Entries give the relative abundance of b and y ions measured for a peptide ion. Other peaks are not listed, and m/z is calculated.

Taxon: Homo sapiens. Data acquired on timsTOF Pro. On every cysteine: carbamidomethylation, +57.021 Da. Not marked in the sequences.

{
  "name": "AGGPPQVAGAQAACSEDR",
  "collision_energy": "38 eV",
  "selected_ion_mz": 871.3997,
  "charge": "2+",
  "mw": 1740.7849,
  "peaks": [[283.140,60,"b4"],[380.193,75,"b5"],[506.221,44,"y4"],[508.251,11,"b6"],[607.320,48,"b7"],[666.251,100,"y5"],[678.357,61,"b8"],[735.378,10,"b9"],[737.288,63,"y6"],[806.416,48,"b10"],[808.325,48,"y7"],[934.474,74,"b11"],[936.384,100,"y8"],[1007.421,10,"y9"],[1064.443,21,"y10"],[1076.548,43,"b13"],[1135.480,54,"y11"],[1234.548,35,"y12"],[1459.659,38,"y14"]]
}

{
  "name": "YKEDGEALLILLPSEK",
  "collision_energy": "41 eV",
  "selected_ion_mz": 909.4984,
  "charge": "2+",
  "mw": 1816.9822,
  "peaks": [[276.155,67,"y2"],[292.166,68,"b2"],[363.187,67,"y3"],[421.208,10,"b3"],[460.240,100,"y4"],[536.235,46,"b4"],[573.324,50,"y5"],[593.257,10,"b5"],[686.408,100,"y6"],[722.299,40,"b6"],[793.336,45,"b7"],[799.492,51,"y7"],[906.420,44,"b8"],[912.576,22,"y8"],[1019.504,44,"b9"],[1096.698,48,"y10"],[1132.589,51,"b10"],[1225.740,27,"y11"],[1245.672,38,"b11"],[1282.762,43,"y12"],[1358.757,12,"b12"],[1526.831,37,"y14"],[1542.841,51,"b14"]]
}

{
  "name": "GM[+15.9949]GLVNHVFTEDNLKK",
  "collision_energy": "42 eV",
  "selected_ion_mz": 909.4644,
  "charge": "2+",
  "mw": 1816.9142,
  "peaks": [[275.208,100,"y2"],[375.170,48,"b4"],[474.238,74,"b5"],[725.340,48,"b7"],[824.408,56,"b8"],[847.452,82,"y7"],[1072.524,92,"b10"],[1316.594,86,"b12"]]
}

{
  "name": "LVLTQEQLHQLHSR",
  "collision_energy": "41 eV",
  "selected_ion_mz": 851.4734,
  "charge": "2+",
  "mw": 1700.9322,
  "peaks": [[213.160,39,"b2"],[262.151,59,"y2"],[326.244,60,"b3"],[399.210,70,"y3"],[427.292,35,"b4"],[512.294,84,"y4"],[555.350,21,"b5"],[640.353,100,"y5"],[684.393,40,"b6"],[777.411,82,"y6"],[812.451,28,"b7"],[890.495,43,"y7"],[925.535,41,"b8"],[1018.554,35,"y8"],[1062.594,34,"b9"],[1147.597,38,"y9"],[1190.653,7,"b10"],[1275.655,31,"y10"],[1303.737,44,"b11"],[1376.703,22,"y11"],[1440.796,20,"b12"],[1489.787,20,"y12"]]
}

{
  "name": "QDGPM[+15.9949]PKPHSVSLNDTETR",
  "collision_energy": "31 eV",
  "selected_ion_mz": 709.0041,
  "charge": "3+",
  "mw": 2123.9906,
  "peaks": [[405.209,100,"y3"],[502.735,52,"b9^2"],[506.257,70,"y4"],[595.785,52,"b11^2"],[639.301,55,"b12^2"],[678.331,91,"y12^2"],[735.327,61,"y6"],[742.379,92,"y13^2"],[790.905,25,"y14^2"],[810.378,40,"b15^2"],[848.411,15,"y7"],[912.949,31,"y16^2"],[935.443,12,"y8"],[1034.511,27,"y9"],[1121.543,60,"y10"]]
}

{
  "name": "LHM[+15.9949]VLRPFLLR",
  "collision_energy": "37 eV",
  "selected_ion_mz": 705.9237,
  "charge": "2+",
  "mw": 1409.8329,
  "peaks": [[251.150,95,"b2"],[288.203,88,"y2"],[398.186,54,"b3"],[401.287,54,"y3"],[497.254,60,"b4"],[610.338,94,"b5"],[645.408,100,"y5"],[766.439,92,"b6"],[801.509,27,"y6"],[914.593,75,"y7"],[1013.662,38,"y8"],[1160.697,32,"y9"],[1236.729,33,"b10"]]
}